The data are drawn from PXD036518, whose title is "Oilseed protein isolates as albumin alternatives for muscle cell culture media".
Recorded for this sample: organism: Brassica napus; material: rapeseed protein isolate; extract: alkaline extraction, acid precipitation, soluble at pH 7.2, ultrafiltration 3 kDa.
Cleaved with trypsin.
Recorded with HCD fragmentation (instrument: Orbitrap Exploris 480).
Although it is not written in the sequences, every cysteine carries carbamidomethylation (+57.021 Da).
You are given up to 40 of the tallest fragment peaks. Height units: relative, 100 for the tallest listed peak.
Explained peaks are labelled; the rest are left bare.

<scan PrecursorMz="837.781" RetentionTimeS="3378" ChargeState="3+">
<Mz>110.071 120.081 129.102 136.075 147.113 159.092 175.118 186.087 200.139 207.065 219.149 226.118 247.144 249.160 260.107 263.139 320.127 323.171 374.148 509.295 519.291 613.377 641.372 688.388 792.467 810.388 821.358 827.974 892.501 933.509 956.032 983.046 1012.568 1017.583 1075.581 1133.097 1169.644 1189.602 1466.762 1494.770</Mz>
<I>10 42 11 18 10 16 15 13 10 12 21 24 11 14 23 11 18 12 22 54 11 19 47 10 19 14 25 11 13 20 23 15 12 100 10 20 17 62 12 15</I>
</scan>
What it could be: no peptide assigned
Neutral mass: 2510.321 Da